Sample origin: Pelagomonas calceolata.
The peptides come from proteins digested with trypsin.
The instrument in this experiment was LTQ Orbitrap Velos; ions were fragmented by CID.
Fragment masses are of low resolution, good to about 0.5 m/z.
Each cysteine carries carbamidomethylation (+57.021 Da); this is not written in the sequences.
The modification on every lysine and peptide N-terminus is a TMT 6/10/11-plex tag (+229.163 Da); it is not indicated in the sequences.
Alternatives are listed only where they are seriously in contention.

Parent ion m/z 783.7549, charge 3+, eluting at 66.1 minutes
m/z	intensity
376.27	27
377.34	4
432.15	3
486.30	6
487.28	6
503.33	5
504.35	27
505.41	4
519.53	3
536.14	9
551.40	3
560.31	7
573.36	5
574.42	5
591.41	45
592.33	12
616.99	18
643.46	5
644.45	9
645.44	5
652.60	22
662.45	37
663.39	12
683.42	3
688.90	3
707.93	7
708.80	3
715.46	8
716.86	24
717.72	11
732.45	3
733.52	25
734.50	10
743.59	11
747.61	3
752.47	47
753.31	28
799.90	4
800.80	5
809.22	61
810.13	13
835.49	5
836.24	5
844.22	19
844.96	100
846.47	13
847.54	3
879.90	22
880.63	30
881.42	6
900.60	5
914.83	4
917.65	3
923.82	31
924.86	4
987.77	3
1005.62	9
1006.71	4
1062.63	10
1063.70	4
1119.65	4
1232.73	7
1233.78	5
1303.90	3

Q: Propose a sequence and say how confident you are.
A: AMSSGDGGIGGLAEAIAASQK 99%

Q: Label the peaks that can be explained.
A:
376.27 y1
377.34 y1 iso1
432.15 b2
504.35 y2
505.41 y2 iso1
551.40 b11-H2O++
560.31 b11++
573.36 y3-H2O
574.42 y3-NH3
591.41 y3
592.33 y3 iso1
616.99 b12++
643.46 b13-H2O++
644.45 y11++ or y4-H2O
652.60 b13++
662.45 y4
707.93 b14-H2O++
715.46 y5-H2O
716.86 b14++
733.52 y5
734.50 y5 iso1
743.59 b15-H2O++
752.47 b15++
799.90 b16-H2O++
809.22 b16++
844.22 y16++
846.47 y6
847.54 y6 iso1
879.90 b18++
900.60 y7-NH3
917.65 y7
923.82 b19++
1005.62 b9
1006.71 b9 iso1
1062.63 b10
1063.70 b10 iso1
1119.65 b11
1232.73 b12
1233.78 b12 iso1

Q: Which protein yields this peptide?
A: PH domain-containing protein (PECAL_5P27660, A0A8J2SX27), residues 623 to 643; it is shared, with other genes numbering 1.